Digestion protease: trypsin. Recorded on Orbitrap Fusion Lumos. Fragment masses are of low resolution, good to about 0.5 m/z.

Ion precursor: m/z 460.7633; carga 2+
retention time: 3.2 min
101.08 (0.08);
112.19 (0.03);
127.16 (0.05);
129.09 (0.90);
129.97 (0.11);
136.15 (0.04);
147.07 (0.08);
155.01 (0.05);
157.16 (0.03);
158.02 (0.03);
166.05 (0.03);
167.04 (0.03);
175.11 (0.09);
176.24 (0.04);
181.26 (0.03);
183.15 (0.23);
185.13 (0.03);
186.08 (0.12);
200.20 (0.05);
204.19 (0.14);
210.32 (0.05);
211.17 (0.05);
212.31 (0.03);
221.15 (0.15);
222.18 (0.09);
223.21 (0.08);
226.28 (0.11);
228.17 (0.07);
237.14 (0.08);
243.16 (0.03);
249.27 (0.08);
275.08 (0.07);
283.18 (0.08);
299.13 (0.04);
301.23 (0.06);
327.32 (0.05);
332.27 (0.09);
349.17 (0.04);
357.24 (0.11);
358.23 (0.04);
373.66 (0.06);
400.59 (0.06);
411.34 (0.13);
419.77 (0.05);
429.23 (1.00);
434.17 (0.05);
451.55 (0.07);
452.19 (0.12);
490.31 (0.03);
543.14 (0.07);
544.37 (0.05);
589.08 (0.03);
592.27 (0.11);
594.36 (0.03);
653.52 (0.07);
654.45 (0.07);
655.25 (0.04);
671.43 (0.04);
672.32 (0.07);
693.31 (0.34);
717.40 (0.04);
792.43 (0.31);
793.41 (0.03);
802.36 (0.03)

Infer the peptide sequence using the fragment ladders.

Precursor at m/z 460.7633 and 2+, hence neutral mass 919.512 Da.

y series, read from the C-terminus, beginning at water plus a proton (19.018):
y1 147.07: +128.05 = K/Q
y2 204.19: +57.12 = G
y3 275.08: +70.89 = A
y4 332.27: +57.19 = G
y5 429.23: +96.96 = P
y6 592.27: +163.04 = Y
y7 693.31: +101.04 = T
y8 792.43: +99.12 = V
From the last y ion up to MH+: 128.09 = K/Q

b ladder, starting at 1.007 for a proton, read from the N-terminus:
b2 228.17: +227.16 = possibly A + R, or K/Q + V, or L/I + N
b? 717.40: +489.23 = an unassigned stretch
From: last b ion; to: whole peptide (MH+ - H2O); difference: 185.11 = possibly A + N, or G + K/Q

Matched to KVTYPGAGK, 919.513 Da calc. Note that the steps do not separate K from Q.

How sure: 99%
Ion assignments: 147.07 = y(1)+ | 204.19 = y(2)+ | 275.08 = y(3)+ | 332.27 = y(4)+ | 429.23 = y(5)+ | 592.27 = y(6)+ | 693.31 = y(7)+ | 792.43 = y(8)+ | 228.17 = b(2)+ | 717.40 = b(7)+ | 129.09 = y(1)-H2O+ | 186.08 = y(2)-H2O+ | 101.08 = a(1)+ | 200.20 = a(2)+ | 301.23 = a(3)+ | 136.15 = Imm-Y | 793.41 = y(8)+ isotope